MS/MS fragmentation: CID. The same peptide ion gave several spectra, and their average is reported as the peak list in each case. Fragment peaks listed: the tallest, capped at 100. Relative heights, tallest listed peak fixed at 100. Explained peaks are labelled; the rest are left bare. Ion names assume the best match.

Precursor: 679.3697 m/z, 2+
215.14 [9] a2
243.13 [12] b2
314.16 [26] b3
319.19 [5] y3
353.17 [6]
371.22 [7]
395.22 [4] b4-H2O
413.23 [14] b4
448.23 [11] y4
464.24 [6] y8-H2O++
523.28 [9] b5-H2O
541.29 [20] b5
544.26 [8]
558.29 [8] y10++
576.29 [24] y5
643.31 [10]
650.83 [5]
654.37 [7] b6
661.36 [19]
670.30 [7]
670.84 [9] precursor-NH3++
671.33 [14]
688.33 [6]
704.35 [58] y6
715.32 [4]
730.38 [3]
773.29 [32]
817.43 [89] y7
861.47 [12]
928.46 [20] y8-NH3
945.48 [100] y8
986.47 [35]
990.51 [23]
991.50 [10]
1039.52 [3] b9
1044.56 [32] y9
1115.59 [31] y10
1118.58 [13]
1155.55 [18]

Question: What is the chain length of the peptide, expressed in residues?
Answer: Residue count: 12.

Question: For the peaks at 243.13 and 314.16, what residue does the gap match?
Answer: The residue matching the gap of 71.03 is alanine (A), residue mass 71.04.

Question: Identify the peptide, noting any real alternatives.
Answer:
* ELAVQIQQEATK (99%)

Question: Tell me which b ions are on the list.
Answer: b2, b3, b4, b5, b6 and b9.

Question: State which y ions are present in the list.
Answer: y3, y4, y5, y6, y7, y8, y9 and y10.

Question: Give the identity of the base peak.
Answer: The m/z 945.48 peak is y8, meaning the last 8 residues (QIQQEATK), charge 1+.